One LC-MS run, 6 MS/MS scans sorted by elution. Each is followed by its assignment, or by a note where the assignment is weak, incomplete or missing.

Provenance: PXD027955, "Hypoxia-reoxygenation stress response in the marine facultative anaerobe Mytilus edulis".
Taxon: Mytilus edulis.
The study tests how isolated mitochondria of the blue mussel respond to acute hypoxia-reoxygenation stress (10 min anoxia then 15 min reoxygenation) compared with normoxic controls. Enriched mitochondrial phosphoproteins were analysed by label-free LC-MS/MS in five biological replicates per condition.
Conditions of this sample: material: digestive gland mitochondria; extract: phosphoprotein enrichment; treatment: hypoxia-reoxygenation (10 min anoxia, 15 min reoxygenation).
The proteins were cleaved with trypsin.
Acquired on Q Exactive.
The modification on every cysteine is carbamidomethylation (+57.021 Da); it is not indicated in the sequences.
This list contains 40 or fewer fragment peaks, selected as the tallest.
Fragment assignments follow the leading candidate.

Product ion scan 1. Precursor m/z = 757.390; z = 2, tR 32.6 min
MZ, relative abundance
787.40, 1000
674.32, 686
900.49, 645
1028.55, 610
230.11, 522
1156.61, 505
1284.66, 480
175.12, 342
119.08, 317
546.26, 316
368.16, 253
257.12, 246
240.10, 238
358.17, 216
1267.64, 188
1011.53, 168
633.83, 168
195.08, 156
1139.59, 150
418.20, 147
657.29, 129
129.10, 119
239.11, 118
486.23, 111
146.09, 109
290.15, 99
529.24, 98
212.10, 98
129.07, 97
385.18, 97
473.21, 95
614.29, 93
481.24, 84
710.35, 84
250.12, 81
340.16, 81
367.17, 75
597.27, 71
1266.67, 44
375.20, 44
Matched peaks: {"y1 +R": 175.12, "y2 +D": 290.15, "y3 +Q": 418.20, "y4 +Q": 546.26, "y5 +Q": 674.32, "y6 +I": 787.40, "y7 +I": 900.49, "y8 +Q": 1028.55, "y9 +Q": 1156.61, "y10 +Q": 1284.66, "b2 +TQ": 230.11, "b3 +Q": 358.17, "b4 +Q": 486.23, "b5 +Q": 614.29, "y4-NH3": 529.24, "y5-NH3": 657.29, "y8-NH3": 1011.53, "y9-NH3": 1139.59, "y10-NH3": 1267.64, "y10-H2O 2+": 633.83, "b2-H2O": 212.10, "b3-H2O": 340.16, "b6-NH3": 710.35, "int QQ": 257.12, "int QQQ": 385.18}
Best candidate: TQQQQIIQQQDR
Confidence: 99%
Other contenders: none
Monoisotopic mass: 1512.7645 Da; Residues whose order the peaks leave open: T1-Q2

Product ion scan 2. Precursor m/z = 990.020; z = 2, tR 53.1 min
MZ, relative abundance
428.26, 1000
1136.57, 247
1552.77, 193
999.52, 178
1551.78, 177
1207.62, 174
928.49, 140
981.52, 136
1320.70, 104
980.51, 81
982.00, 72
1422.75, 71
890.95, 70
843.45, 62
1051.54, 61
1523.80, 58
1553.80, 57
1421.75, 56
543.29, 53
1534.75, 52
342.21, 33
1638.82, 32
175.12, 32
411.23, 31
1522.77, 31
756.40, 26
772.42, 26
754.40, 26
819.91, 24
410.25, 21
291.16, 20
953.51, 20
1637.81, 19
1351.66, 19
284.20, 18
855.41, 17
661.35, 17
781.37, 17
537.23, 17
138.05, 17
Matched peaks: {"y1 +R": 175.12, "y4 +PVG": 428.26, "y5 +D": 543.29, "y7 +NV": 756.40, "y9 +TA": 928.49, "y10 +A": 999.52, "y11 +H": 1136.57, "y12 +A": 1207.62, "y13 +L": 1320.70, "y14 +T": 1421.75, "y15 +T": 1522.77, "y16 +D": 1637.81, "b4": 342.21, "b8": 772.42, "b9 +A": 843.45, "b10 +H": 980.51, "b11 +A": 1051.54, "b16": 1551.78, "y4-H2O": 410.25, "y4-NH3": 411.23, "b8-H2O": 754.40, "b16-NH3": 1534.75, "precursor-NH3 2+": 981.52, "y14 M+1": 1422.75, "b16 M+1": 1552.77, "y16 M+1": 1638.82}
Best candidate: KAAADTTLAHATANVDPVGR
Confidence: 99%
Other contenders: none
Monoisotopic mass: 1978.0232 Da; Residues whose order the peaks leave open: K1-A4, T12-A13, N14-V15, P17-G19

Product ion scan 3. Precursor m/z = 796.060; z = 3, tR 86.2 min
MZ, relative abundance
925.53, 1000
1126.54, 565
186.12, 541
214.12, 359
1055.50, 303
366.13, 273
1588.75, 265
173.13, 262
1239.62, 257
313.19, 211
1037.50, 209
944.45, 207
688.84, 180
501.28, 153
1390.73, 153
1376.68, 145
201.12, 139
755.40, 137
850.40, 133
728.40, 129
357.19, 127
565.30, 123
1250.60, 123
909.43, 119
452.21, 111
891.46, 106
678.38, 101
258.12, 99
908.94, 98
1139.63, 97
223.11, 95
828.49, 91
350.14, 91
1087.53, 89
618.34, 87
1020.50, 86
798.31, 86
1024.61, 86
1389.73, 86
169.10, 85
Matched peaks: {"y5": 618.34, "y6 +H": 755.40, "y9 +GNE": 1055.50, "y10 +A": 1126.54, "y11 +L": 1239.62, "y12 +H": 1376.68, "y12 2+": 688.84, "y14 +PD": 1588.75, "y16 2+ +VE": 908.94, "y17 2+ +A": 944.45, "y18 2+ +W": 1037.50, "b2 +NV": 214.12, "b3 +V": 313.19, "y15-H2O 2+": 850.40, "a2": 186.12, "int WA": 258.12, "int PDH": 350.14, "int VWA": 357.19, "y16 2+ M+1": 909.43}
Best candidate: NVVWAVEPDHLAGNEHCGIIR
Confidence: 99%
Other contenders: none
Monoisotopic mass: 2385.1648 Da; Residues whose order the peaks leave open: N1-V2, V6-E7, P8-D9, G13-E15, C17-R21

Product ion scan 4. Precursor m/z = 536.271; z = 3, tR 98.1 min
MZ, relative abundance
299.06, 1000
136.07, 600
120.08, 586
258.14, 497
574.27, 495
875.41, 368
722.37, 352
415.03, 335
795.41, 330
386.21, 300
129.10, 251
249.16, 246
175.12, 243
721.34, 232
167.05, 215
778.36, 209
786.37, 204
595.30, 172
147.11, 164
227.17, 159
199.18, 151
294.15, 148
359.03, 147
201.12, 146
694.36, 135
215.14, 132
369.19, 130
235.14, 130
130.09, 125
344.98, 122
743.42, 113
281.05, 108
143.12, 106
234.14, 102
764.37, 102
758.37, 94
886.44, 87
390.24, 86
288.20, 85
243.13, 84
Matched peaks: {"y1 +R": 175.12, "y3 +PN": 386.21, "y5 +GM": 574.27, "y6 +F": 721.34, "y7 +G": 778.36, "y8 +P": 875.41, "b2 +IL": 227.17, "b3 +Y": 390.24, "y3-NH3": 369.19, "a2": 199.18, "F immonium": 120.08, "Y immonium": 136.07}
Best candidate: ILYVDQPGFGMPNR
Confidence: 99%
Other contenders: none
Monoisotopic mass: 1605.7973 Da; Residues whose order the peaks leave open: V4-Q6, G10-M11, P12-N13

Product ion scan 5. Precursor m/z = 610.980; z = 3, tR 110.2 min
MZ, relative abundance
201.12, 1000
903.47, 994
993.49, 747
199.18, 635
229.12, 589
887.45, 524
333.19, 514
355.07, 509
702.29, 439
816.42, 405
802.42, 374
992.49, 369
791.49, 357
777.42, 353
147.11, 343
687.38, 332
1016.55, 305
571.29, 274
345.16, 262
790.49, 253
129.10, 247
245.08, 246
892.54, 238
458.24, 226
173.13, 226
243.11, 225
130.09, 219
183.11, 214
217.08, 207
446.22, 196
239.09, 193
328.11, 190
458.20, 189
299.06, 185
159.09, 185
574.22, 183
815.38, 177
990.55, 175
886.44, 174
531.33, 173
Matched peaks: {"y1 +K": 147.11, "y2 +W": 333.19, "y6": 802.42, "y7 +T": 903.47, "y8 +L": 1016.55, "b2 +ID": 229.12, "b6": 702.29, "b7 +L": 815.38, "y1-H2O": 129.10, "y1-NH3": 130.09, "y7-NH3": 886.44, "a2": 201.12, "int TNNQ": 458.20, "W immonium": 159.09}
Best candidate: IDETDQLLTNNQIWK
Confidence: 99%
Other contenders: none
Monoisotopic mass: 1829.9159 Da; Residues whose order the peaks leave open: I1-D2, E3-Q6, N10-I13

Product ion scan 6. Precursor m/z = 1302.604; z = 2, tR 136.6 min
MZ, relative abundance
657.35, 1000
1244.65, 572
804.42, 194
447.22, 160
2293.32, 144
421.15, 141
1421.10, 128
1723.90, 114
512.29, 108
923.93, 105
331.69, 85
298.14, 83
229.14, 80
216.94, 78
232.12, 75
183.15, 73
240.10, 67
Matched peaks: {"y4": 447.22, "y6 +PI": 657.35, "y7 +F": 804.42, "y11": 1244.65, "b3 +CIM[+15.9949]": 421.15}
Best candidate: CIM[+15.9949]AEFNYDSLPLETFPIDQGK
Confidence: 60%
Other contenders: none